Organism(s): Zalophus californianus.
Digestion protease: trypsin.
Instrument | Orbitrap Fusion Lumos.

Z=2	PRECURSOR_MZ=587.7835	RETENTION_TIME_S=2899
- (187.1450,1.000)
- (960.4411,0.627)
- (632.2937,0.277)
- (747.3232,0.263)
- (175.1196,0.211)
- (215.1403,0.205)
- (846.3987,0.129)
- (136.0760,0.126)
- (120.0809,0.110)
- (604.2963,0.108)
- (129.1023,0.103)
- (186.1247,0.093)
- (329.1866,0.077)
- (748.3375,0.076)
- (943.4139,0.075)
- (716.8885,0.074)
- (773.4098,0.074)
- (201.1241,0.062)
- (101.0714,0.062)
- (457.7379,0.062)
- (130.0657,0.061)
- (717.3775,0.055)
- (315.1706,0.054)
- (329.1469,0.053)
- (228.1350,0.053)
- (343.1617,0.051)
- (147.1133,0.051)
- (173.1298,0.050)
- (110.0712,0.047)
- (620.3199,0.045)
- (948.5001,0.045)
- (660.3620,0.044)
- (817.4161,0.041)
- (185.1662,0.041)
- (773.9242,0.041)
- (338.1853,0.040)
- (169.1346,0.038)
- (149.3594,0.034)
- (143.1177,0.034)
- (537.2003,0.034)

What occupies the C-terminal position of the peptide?
Residue: arginine (R).

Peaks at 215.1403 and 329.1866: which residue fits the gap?
Observed difference: 114.0463. Matching residue: asparagine (N). Residue mass: 114.0429.

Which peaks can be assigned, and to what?
imm(Y)	136.0760
y1	175.1196
a2	187.1450
b2	215.1403
int(IN)	228.1350
int(NVD)	329.1469
b3	329.1866
y2	338.1853
y4	632.2937
y5	747.3232
y6	846.3987
y7-NH3	943.4139
y7	960.4411

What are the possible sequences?
- TINVDYMYR (confidence 0.99)

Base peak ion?
The m/z 187.1450 peak is a2, meaning the first 2 residues (TI), charge 1+, minus CO.

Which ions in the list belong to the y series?
y1, y2, y4, y5, y6 and y7.

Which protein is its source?
Coagulation factor XIII B chain isoform X1 (F13B, A0A6J2EMU4), residues 454 to 462.